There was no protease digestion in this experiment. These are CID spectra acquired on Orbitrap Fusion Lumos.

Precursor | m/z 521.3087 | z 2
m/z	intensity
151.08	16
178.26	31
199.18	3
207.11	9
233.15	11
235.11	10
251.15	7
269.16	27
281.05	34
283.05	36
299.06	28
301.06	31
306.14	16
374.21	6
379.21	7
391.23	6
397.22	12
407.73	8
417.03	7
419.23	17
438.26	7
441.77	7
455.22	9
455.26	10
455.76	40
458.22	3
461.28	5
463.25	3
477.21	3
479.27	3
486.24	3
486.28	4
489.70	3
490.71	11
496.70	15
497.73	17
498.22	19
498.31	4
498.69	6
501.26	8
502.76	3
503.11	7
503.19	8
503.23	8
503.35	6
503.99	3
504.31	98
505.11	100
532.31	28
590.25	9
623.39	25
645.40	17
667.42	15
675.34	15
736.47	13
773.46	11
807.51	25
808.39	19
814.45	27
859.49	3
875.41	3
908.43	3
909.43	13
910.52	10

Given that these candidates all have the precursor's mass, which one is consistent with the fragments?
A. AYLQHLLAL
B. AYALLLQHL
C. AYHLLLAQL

AYALLLQHL, listed as B. b and y ion matches: 4 for A, 13 for B and 4 for C.

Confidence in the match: 0.99
Peak labels: a2 207.11 | b2 235.11 | y2-H2O 251.15 | y2 269.16 | b3 306.14 | y3-H2O 379.21 | a4 391.23 | y3 397.22 | b4 419.23 | b8^2 455.76 | int YALL 461.28 | b5 532.31 | y5 623.39 | b6 645.40 | y6 736.47 | b7 773.46 | y7 807.51 | b8 910.52